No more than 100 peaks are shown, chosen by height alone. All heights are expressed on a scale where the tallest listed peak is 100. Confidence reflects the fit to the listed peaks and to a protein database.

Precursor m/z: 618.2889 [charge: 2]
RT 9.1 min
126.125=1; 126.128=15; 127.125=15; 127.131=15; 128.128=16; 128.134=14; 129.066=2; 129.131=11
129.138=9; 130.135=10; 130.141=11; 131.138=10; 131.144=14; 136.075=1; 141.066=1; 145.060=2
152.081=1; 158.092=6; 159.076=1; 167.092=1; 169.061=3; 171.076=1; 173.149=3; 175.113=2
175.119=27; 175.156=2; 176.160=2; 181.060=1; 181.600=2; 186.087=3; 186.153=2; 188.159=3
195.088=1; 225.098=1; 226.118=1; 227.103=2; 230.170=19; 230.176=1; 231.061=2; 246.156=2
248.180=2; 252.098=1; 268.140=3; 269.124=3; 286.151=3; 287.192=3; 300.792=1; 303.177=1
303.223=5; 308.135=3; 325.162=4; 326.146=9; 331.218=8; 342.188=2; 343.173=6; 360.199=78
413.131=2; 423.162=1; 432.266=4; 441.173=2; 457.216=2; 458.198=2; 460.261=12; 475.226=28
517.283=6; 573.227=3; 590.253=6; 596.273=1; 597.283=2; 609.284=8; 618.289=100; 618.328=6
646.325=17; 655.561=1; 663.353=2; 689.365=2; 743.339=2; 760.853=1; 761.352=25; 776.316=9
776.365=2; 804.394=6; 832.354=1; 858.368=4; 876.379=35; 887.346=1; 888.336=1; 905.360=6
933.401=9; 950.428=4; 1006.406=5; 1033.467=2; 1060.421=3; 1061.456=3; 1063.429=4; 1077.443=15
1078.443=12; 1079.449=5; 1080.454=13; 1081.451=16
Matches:
1. [TMT6plex]-TEGEDDGQR: 99%
Mods: a TMT 6/10/11-plex tag on the N-terminus
Molecular formula: C45[13C]4H79N14[15N]O22
Theoretical neutral mass: 1234.5629 Da
Mass error: +0.3 ppm
Protein's organism: Rattus norvegicus
Precursor neutral mass: 1234.563 Da
Residues the ladder does not order: none
Fragment matches: [(175.119, "y(1)"), (303.177, "y(2)"), (360.199, "y(3)"), (475.226, "y(4)"), (590.253, "y(5)"), (776.316, "y(7)"), (905.360, "y(8)"), (331.218, "b(1)"), (460.261, "b(2)"), (517.283, "b(3)"), (646.325, "b(4)"), (761.352, "b(5)"), (876.379, "b(6)"), (933.401, "b(7)"), (1061.456, "b(8)"), (158.092, "y(1)-17"), (286.151, "y(2)-17"), (342.188, "y(3)-18"), (343.173, "y(3)-17"), (457.216, "y(4)-18"), (458.198, "y(4)-17"), (573.227, "y(5)-17"), (887.346, "y(8)-18"), (888.336, "y(8)-17"), (743.339, "b(5)-18"), (858.368, "b(6)-18"), (303.223, "a(1)"), (432.266, "a(2)"), (618.328, "a(4)"), (1033.467, "a(8)"), (609.284, "precursor-18^2"), (618.289, "precursor^2"), (186.087, "GQ internal"), (231.061, "DD internal"), (230.170, "whole tag"), (126.125, "reporter"), (126.128, "reporter"), (127.125, "reporter"), (127.131, "reporter"), (128.128, "reporter"), (128.134, "reporter"), (129.131, "reporter"), (129.138, "reporter"), (130.135, "reporter"), (130.141, "reporter"), (131.138, "reporter"), (131.144, "reporter")]

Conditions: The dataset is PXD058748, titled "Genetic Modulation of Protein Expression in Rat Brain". This sample is of Rattus norvegicus origin. Experimental condition: material: whole brain. The proteins underwent trypsin digestion. Instrument and fragmentation method: Orbitrap Fusion, HCD.